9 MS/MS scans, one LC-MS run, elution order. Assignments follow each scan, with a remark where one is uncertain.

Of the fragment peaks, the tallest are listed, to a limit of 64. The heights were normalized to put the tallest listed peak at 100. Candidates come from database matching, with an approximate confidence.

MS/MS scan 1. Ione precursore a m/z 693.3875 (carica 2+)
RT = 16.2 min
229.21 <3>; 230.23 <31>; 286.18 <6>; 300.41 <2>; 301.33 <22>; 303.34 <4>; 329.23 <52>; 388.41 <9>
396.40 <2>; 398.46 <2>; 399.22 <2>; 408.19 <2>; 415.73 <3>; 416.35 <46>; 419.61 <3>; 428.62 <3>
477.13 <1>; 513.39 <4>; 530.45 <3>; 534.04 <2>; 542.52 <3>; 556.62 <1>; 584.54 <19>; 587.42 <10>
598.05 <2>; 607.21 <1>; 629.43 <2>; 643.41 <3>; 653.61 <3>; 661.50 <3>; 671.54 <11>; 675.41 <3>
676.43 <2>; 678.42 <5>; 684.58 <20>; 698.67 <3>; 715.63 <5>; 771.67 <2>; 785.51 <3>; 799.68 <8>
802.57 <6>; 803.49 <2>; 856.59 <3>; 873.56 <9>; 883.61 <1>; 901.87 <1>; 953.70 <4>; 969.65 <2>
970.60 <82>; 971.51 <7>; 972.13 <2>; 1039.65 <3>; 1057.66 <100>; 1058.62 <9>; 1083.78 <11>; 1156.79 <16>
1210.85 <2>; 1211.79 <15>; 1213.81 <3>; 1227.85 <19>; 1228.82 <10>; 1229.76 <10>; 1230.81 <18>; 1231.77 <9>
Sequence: [TMT6plex]-VSPASQGNLQR, 0.99
Fragment annotation:
229.21 <3> <?>; 230.23 <31> <?>; 286.18 <6> <y2-17>; 300.41 <2> <?>; 301.33 <22> <a1>; 303.34 <4> <y2>; 329.23 <52> <b1>; 388.41 <9> <a2>
396.40 <2> <?>; 398.46 <2> <?>; 399.22 <2> <?>; 408.19 <2> <?>; 415.73 <3> <?>; 416.35 <46> <y3 or b2>; 419.61 <3> <?>; 428.62 <3> <?>
477.13 <1> <?>; 513.39 <4> <?>; 530.45 <3> <y4>; 534.04 <2> <?>; 542.52 <3> <?>; 556.62 <1> <?>; 584.54 <19> <b4>; 587.42 <10> <y5>
598.05 <2> <?>; 607.21 <1> <?>; 629.43 <2> <?>; 643.41 <3> <a5>; 653.61 <3> <b5-18>; 661.50 <3> <?>; 671.54 <11> <b5>; 675.41 <3> <?>
676.43 <2> <?>; 678.42 <5> <?>; 684.58 <20> <parent-18^2+>; 698.67 <3> <?>; 715.63 <5> <y6>; 771.67 <2> <?>; 785.51 <3> <y7-17>; 799.68 <8> <b6>
802.57 <6> <y7>; 803.49 <2> <y7 13C>; 856.59 <3> <b7>; 873.56 <9> <y8>; 883.61 <1> <?>; 901.87 <1> <?>; 953.70 <4> <?>; 969.65 <2> <?>
970.60 <82> <y9>; 971.51 <7> <y9 13C>; 972.13 <2> <?>; 1039.65 <3> <y10-18>; 1057.66 <100> <y10>; 1058.62 <9> <y10 13C>; 1083.78 <11> <b9>; 1156.79 <16> <?>
1210.85 <2> <?>; 1211.79 <15> <b10>; 1213.81 <3> <?>; 1227.85 <19> <?>; 1228.82 <10> <?>; 1229.76 <10> <?>; 1230.81 <18> <?>; 1231.77 <9> <?>

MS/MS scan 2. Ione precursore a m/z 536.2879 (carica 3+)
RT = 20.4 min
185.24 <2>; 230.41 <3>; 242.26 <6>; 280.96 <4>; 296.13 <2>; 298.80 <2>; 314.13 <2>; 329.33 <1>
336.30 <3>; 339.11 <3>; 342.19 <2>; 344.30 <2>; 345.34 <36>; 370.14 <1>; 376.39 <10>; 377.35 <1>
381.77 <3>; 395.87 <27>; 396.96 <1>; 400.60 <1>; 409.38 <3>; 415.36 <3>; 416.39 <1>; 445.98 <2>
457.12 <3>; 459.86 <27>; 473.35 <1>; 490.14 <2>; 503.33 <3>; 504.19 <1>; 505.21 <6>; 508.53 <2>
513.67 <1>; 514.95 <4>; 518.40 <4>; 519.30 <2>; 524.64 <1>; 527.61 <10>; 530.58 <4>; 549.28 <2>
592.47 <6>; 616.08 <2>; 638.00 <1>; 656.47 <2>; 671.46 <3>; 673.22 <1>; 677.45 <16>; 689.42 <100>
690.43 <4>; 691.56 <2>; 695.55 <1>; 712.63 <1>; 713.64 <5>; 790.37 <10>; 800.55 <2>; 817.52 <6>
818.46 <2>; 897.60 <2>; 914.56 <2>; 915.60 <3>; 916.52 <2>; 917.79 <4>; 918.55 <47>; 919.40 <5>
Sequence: [TMT6plex]-DGM[Oxidation]QLQPSEK[TMT6plex], 0.99
Fragment annotation:
185.24 <2> <?>; 230.41 <3> <?>; 242.26 <6> <?>; 280.96 <4> <?>; 296.13 <2> <?>; 298.80 <2> <?>; 314.13 <2> <?>; 329.33 <1> <?>
336.30 <3> <?>; 339.11 <3> <?>; 342.19 <2> <?>; 344.30 <2> <?>; 345.34 <36> <b1>; 370.14 <1> <?>; 376.39 <10> <y1>; 377.35 <1> <y1 13C>
381.77 <3> <?>; 395.87 <27> <b5^2+>; 396.96 <1> <?>; 400.60 <1> <?>; 409.38 <3> <y5^2+>; 415.36 <3> <?>; 416.39 <1> <?>; 445.98 <2> <?>
457.12 <3> <?>; 459.86 <27> <b6^2+>; 473.35 <1> <?>; 490.14 <2> <?>; 503.33 <3> <?>; 504.19 <1> <?>; 505.21 <6> <?>; 508.53 <2> <?>
513.67 <1> <?>; 514.95 <4> <?>; 518.40 <4> <?>; 519.30 <2> <?>; 524.64 <1> <?>; 527.61 <10> <?>; 530.58 <4> <?>; 549.28 <2> <?>
592.47 <6> <y3>; 616.08 <2> <?>; 638.00 <1> <?>; 656.47 <2> <?>; 671.46 <3> <y4-18>; 673.22 <1> <?>; 677.45 <16> <b4>; 689.42 <100> <y4>
690.43 <4> <y4 13C>; 691.56 <2> <?>; 695.55 <1> <?>; 712.63 <1> <?>; 713.64 <5> <?>; 790.37 <10> <b5>; 800.55 <2> <?>; 817.52 <6> <y5>
818.46 <2> <y5 13C>; 897.60 <2> <?>; 914.56 <2> <?>; 915.60 <3> <?>; 916.52 <2> <?>; 917.79 <4> <?>; 918.55 <47> <b6>; 919.40 <5> <b6 13C>

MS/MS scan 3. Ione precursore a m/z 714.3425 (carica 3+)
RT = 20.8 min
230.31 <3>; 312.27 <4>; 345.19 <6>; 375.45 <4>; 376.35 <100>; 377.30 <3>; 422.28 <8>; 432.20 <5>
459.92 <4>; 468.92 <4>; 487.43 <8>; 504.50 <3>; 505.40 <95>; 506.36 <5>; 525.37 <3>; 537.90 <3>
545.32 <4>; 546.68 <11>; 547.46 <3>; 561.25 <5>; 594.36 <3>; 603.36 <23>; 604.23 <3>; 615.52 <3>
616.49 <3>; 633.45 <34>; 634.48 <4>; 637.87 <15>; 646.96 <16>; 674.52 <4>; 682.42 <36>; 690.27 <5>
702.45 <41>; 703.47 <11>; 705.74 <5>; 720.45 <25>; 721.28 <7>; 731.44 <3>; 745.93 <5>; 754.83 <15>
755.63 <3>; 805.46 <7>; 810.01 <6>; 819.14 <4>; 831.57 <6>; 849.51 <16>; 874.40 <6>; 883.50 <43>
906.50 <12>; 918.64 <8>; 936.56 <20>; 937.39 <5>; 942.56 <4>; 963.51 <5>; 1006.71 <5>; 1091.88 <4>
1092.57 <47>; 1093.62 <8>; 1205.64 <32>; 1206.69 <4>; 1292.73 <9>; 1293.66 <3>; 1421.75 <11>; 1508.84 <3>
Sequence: [TMT6plex]-EDSEDTGELSESQEK[TMT6plex], 0.99
Fragment annotation:
230.31 <3> <?>; 312.27 <4> <?>; 345.19 <6> <?>; 375.45 <4> <?>; 376.35 <100> <y1>; 377.30 <3> <y1 13C>; 422.28 <8> <?>; 432.20 <5> <?>
459.92 <4> <?>; 468.92 <4> <y6^2+>; 487.43 <8> <y2-18>; 504.50 <3> <?>; 505.40 <95> <y2>; 506.36 <5> <y2 13C>; 525.37 <3> <y7^2+>; 537.90 <3> <b8-18^2+>
545.32 <4> <?>; 546.68 <11> <b8^2+>; 547.46 <3> <?>; 561.25 <5> <b3>; 594.36 <3> <b9-18^2+>; 603.36 <23> <b9^2+>; 604.23 <3> <?>; 615.52 <3> <y3-18>
616.49 <3> <y3-17>; 633.45 <34> <y3>; 634.48 <4> <y3 13C>; 637.87 <15> <b10-18^2+>; 646.96 <16> <b10^2+>; 674.52 <4> <?>; 682.42 <36> <?>; 690.27 <5> <b4>
702.45 <41> <b11-18^2+ or y4-18>; 703.47 <11> <?>; 705.74 <5> <?>; 720.45 <25> <y4>; 721.28 <7> <y4 13C>; 731.44 <3> <?>; 745.93 <5> <b12-18^2+>; 754.83 <15> <b12^2+>
755.63 <3> <?>; 805.46 <7> <b5>; 810.01 <6> <b13-18^2+>; 819.14 <4> <b13^2+>; 831.57 <6> <y5-18>; 849.51 <16> <y5>; 874.40 <6> <b14-18^2+>; 883.50 <43> <b14^2+>
906.50 <12> <b6>; 918.64 <8> <y6-18>; 936.56 <20> <y6>; 937.39 <5> <y6 13C>; 942.56 <4> <?>; 963.51 <5> <b7>; 1006.71 <5> <?>; 1091.88 <4> <?>
1092.57 <47> <b8>; 1093.62 <8> <b8 13C>; 1205.64 <32> <b9>; 1206.69 <4> <b9 13C>; 1292.73 <9> <b10>; 1293.66 <3> <b10 13C>; 1421.75 <11> <b11>; 1508.84 <3> <b12>

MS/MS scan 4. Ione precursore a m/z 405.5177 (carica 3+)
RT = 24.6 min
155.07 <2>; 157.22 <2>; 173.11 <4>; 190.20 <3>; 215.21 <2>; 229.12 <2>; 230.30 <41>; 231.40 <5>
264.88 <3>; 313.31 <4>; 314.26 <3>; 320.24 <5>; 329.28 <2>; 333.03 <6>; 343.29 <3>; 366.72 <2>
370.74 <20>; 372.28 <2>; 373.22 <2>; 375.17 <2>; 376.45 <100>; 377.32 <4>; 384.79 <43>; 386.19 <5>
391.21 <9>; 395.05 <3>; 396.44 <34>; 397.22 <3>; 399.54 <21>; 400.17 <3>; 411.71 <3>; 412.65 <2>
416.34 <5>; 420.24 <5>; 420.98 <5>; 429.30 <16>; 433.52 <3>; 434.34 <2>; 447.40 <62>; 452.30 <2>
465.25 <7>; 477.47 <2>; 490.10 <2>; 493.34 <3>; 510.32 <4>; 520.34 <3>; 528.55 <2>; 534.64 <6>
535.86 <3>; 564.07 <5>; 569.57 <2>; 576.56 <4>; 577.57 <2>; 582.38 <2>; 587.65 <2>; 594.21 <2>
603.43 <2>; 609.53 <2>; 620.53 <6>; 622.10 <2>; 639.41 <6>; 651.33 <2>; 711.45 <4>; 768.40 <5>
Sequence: none found

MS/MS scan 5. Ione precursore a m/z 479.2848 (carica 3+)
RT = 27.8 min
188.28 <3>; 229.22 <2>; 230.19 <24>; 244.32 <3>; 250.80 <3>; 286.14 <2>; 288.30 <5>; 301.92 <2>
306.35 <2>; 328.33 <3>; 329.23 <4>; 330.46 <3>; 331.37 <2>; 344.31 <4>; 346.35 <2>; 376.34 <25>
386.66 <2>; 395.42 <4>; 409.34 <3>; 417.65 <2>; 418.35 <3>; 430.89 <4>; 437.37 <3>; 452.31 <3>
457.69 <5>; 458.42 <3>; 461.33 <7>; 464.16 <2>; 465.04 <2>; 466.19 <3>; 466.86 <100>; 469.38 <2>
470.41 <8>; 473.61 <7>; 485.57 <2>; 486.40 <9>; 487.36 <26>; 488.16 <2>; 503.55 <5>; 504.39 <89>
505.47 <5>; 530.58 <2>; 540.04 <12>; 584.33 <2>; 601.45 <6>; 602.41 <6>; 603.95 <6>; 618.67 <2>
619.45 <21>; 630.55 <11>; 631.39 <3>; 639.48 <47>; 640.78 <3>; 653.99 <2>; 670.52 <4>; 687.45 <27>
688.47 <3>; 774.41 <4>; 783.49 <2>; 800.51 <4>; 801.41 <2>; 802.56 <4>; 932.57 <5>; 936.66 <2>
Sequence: [TMT6plex]-NRFGIDQK[TMT6plex], 0.99
Fragment annotation:
188.28 <3> <?>; 229.22 <2> <?>; 230.19 <24> <?>; 244.32 <3> <?>; 250.80 <3> <?>; 286.14 <2> <?>; 288.30 <5> <?>; 301.92 <2> <?>
306.35 <2> <?>; 328.33 <3> <?>; 329.23 <4> <?>; 330.46 <3> <?>; 331.37 <2> <?>; 344.31 <4> <b1>; 346.35 <2> <?>; 376.34 <25> <y1>
386.66 <2> <?>; 395.42 <4> <y5^2+>; 409.34 <3> <b5^2+>; 417.65 <2> <?>; 418.35 <3> <?>; 430.89 <4> <?>; 437.37 <3> <?>; 452.31 <3> <?>
457.69 <5> <?>; 458.42 <3> <?>; 461.33 <7> <?>; 464.16 <2> <?>; 465.04 <2> <?>; 466.19 <3> <?>; 466.86 <100> <b6^2+>; 469.38 <2> <?>
470.41 <8> <?>; 473.61 <7> <?>; 485.57 <2> <?>; 486.40 <9> <y2-18>; 487.36 <26> <y2-17>; 488.16 <2> <?>; 503.55 <5> <?>; 504.39 <89> <y2>
505.47 <5> <y2 13C>; 530.58 <2> <?>; 540.04 <12> <?>; 584.33 <2> <?>; 601.45 <6> <y3-18>; 602.41 <6> <?>; 603.95 <6> <?>; 618.67 <2> <?>
619.45 <21> <y3>; 630.55 <11> <b3-17>; 631.39 <3> <b3-17 13C>; 639.48 <47> <?>; 640.78 <3> <?>; 653.99 <2> <?>; 670.52 <4> <?>; 687.45 <27> <b4-17>
688.47 <3> <b4-17 13C>; 774.41 <4> <?>; 783.49 <2> <?>; 800.51 <4> <?>; 801.41 <2> <?>; 802.56 <4> <?>; 932.57 <5> <b6>; 936.66 <2> <y6>

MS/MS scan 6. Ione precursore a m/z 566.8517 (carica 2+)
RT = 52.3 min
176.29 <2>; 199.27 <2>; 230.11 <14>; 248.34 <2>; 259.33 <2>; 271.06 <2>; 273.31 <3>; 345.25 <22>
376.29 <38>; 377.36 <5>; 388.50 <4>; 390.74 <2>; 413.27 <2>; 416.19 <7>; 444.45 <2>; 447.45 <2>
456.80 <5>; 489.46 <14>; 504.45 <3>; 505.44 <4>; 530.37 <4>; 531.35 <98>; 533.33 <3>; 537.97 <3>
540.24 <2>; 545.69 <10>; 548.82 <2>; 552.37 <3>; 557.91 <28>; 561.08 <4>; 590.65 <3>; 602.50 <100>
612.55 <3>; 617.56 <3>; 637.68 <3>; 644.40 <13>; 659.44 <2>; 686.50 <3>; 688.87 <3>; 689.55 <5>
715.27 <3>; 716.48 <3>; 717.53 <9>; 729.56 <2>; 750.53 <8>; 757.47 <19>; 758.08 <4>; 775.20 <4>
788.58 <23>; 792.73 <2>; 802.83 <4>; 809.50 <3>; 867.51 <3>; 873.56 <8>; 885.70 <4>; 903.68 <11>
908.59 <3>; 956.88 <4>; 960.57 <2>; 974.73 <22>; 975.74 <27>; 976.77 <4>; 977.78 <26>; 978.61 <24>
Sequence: unassigned

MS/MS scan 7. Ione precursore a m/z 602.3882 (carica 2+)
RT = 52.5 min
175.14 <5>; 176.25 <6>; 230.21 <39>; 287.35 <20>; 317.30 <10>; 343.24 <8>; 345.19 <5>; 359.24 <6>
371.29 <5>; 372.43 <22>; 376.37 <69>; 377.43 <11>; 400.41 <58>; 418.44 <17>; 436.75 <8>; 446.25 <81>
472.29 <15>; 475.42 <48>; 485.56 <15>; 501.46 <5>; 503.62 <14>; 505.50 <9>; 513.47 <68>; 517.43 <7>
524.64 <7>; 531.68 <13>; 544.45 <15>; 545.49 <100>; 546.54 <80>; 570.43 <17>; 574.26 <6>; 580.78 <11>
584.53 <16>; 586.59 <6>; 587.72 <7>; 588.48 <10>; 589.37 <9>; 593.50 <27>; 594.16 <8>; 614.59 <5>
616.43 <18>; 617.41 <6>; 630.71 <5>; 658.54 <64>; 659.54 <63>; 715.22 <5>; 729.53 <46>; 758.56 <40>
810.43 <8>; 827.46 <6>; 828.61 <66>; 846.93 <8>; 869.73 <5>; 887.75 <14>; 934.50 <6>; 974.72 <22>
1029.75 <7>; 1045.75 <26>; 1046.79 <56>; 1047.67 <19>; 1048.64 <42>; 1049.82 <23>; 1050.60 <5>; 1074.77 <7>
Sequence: [TMT6plex]-SEVLAVK[TMT6plex], 0.99
Fragment annotation:
175.14 <5> <?>; 176.25 <6> <?>; 230.21 <39> <?>; 287.35 <20> <?>; 317.30 <10> <b1>; 343.24 <8> <?>; 345.19 <5> <?>; 359.24 <6> <y1-17>
371.29 <5> <?>; 372.43 <22> <?>; 376.37 <69> <y1>; 377.43 <11> <y1 13C>; 400.41 <58> <?>; 418.44 <17> <a2>; 436.75 <8> <?>; 446.25 <81> <b2>
472.29 <15> <?>; 475.42 <48> <y2>; 485.56 <15> <?>; 501.46 <5> <?>; 503.62 <14> <?>; 505.50 <9> <?>; 513.47 <68> <?>; 517.43 <7> <a3>
524.64 <7> <?>; 531.68 <13> <?>; 544.45 <15> <?>; 545.49 <100> <b3>; 546.54 <80> <?>; 570.43 <17> <?>; 574.26 <6> <?>; 580.78 <11> <?>
584.53 <16> <?>; 586.59 <6> <?>; 587.72 <7> <?>; 588.48 <10> <?>; 589.37 <9> <?>; 593.50 <27> <parent-18^2+>; 594.16 <8> <?>; 614.59 <5> <?>
616.43 <18> <?>; 617.41 <6> <?>; 630.71 <5> <?>; 658.54 <64> <b4>; 659.54 <63> <y4>; 715.22 <5> <?>; 729.53 <46> <b5>; 758.56 <40> <y5>
810.43 <8> <?>; 827.46 <6> <?>; 828.61 <66> <b6>; 846.93 <8> <?>; 869.73 <5> <y6-18>; 887.75 <14> <y6>; 934.50 <6> <?>; 974.72 <22> <?>
1029.75 <7> <?>; 1045.75 <26> <?>; 1046.79 <56> <?>; 1047.67 <19> <?>; 1048.64 <42> <?>; 1049.82 <23> <?>; 1050.60 <5> <?>; 1074.77 <7> <?>

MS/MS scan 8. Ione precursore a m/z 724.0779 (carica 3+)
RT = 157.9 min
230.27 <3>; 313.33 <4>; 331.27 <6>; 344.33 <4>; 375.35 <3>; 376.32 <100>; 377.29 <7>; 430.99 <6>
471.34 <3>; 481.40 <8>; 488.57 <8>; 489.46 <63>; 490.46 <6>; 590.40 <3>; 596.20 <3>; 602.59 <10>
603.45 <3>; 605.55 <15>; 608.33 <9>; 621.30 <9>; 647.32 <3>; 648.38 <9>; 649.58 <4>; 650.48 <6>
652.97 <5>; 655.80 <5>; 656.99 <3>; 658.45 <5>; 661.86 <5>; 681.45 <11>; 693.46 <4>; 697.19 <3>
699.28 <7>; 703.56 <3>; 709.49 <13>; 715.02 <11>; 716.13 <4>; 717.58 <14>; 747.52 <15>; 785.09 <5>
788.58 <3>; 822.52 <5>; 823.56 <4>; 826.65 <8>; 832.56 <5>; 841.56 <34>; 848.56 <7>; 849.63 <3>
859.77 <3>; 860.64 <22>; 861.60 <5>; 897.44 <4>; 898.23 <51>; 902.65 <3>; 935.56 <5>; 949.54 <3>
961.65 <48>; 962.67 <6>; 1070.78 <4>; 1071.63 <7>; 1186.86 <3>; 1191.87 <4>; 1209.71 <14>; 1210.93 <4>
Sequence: [TMT6plex]-TPGYVITPYTMDLLK[TMT6plex], 0.99
Fragment annotation:
230.27 <3> <?>; 313.33 <4> <?>; 331.27 <6> <b1>; 344.33 <4> <?>; 375.35 <3> <?>; 376.32 <100> <y1>; 377.29 <7> <y1 13C>; 430.99 <6> <?>
471.34 <3> <?>; 481.40 <8> <b7^2+>; 488.57 <8> <?>; 489.46 <63> <y2>; 490.46 <6> <y2 13C>; 590.40 <3> <?>; 596.20 <3> <?>; 602.59 <10> <y3>
603.45 <3> <y3 13C>; 605.55 <15> <y8^2+>; 608.33 <9> <?>; 621.30 <9> <?>; 647.32 <3> <?>; 648.38 <9> <b4>; 649.58 <4> <b4 13C>; 650.48 <6> <?>
652.97 <5> <b10-18^2+>; 655.80 <5> <?>; 656.99 <3> <?>; 658.45 <5> <?>; 661.86 <5> <?>; 681.45 <11> <?>; 693.46 <4> <?>; 697.19 <3> <?>
699.28 <7> <?>; 703.56 <3> <?>; 709.49 <13> <?>; 715.02 <11> <?>; 716.13 <4> <?>; 717.58 <14> <y4>; 747.52 <15> <b5>; 785.09 <5> <b12^2+>
788.58 <3> <?>; 822.52 <5> <?>; 823.56 <4> <?>; 826.65 <8> <?>; 832.56 <5> <?>; 841.56 <34> <b13^2+>; 848.56 <7> <y5>; 849.63 <3> <y5 13C>
859.77 <3> <?>; 860.64 <22> <b6>; 861.60 <5> <b6 13C>; 897.44 <4> <?>; 898.23 <51> <b14^2+>; 902.65 <3> <?>; 935.56 <5> <?>; 949.54 <3> <?>
961.65 <48> <b7>; 962.67 <6> <b7 13C>; 1070.78 <4> <?>; 1071.63 <7> <?>; 1186.86 <3> <?>; 1191.87 <4> <?>; 1209.71 <14> <y8>; 1210.93 <4> <?>

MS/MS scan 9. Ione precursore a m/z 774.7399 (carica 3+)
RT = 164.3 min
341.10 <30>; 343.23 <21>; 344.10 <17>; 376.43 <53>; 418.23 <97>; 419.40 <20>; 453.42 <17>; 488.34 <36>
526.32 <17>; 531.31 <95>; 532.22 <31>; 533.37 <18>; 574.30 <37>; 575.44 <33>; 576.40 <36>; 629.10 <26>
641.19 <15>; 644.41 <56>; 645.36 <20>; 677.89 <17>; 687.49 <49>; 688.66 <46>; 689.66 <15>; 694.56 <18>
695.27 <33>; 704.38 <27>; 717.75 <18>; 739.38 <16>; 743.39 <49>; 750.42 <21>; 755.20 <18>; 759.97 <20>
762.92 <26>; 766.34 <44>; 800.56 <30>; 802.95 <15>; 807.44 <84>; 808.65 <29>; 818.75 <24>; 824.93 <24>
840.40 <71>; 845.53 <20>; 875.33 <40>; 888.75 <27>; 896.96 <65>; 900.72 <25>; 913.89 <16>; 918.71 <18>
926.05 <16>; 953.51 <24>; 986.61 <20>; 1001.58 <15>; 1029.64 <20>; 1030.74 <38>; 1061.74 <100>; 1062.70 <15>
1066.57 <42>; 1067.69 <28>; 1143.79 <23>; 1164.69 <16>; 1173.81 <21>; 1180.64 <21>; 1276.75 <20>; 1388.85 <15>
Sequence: [TMT6plex]-NPFVINDLNMQYLIQDR, 0.99
Fragment annotation:
341.10 <30> <?>; 343.23 <21> <?>; 344.10 <17> <?>; 376.43 <53> <?>; 418.23 <97> <y3>; 419.40 <20> <y3 13C>; 453.42 <17> <?>; 488.34 <36> <?>
526.32 <17> <?>; 531.31 <95> <y4>; 532.22 <31> <y4 13C>; 533.37 <18> <?>; 574.30 <37> <?>; 575.44 <33> <?>; 576.40 <36> <?>; 629.10 <26> <b9^2+>
641.19 <15> <?>; 644.41 <56> <y5>; 645.36 <20> <y5 13C>; 677.89 <17> <?>; 687.49 <49> <b4>; 688.66 <46> <?>; 689.66 <15> <?>; 694.56 <18> <b10^2+>
695.27 <33> <?>; 704.38 <27> <?>; 717.75 <18> <?>; 739.38 <16> <?>; 743.39 <49> <?>; 750.42 <21> <?>; 755.20 <18> <?>; 759.97 <20> <?>
762.92 <26> <?>; 766.34 <44> <?>; 800.56 <30> <b5>; 802.95 <15> <?>; 807.44 <84> <y6>; 808.65 <29> <?>; 818.75 <24> <y13^2+>; 824.93 <24> <?>
840.40 <71> <b12^2+>; 845.53 <20> <?>; 875.33 <40> <?>; 888.75 <27> <?>; 896.96 <65> <b13^2+>; 900.72 <25> <?>; 913.89 <16> <?>; 918.71 <18> <?>
926.05 <16> <?>; 953.51 <24> <b14^2+>; 986.61 <20> <?>; 1001.58 <15> <a7>; 1029.64 <20> <b7>; 1030.74 <38> <?>; 1061.74 <100> <?>; 1062.70 <15> <?>
1066.57 <42> <y8>; 1067.69 <28> <y8 13C>; 1143.79 <23> <?>; 1164.69 <16> <?>; 1173.81 <21> <?>; 1180.64 <21> <y9>; 1276.75 <20> <?>; 1388.85 <15> <?>

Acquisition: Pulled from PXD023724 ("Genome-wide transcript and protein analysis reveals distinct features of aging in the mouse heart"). Taxonomy: Mus musculus. Cross-sectional aging study of hearts from genetically diverse Diversity Outbred mice at 6, 12 and 18 months of age, combining transcriptome and TMT proteome data to find age-related changes and genetic loci modulating them. Ten mice of mixed age and sex were labelled per TMT 10-plex batch, and each batch was fractionated. Recorded for this sample: strain: Diversity Outbred; material: heart; mixed in run: 10 mice of ages 6, 12 and 18 months, both sexes. Enzyme: trypsin. Mass spectrometer Orbitrap Fusion, fragmentation CID. Fragment masses are of low resolution, good to about 0.5 m/z.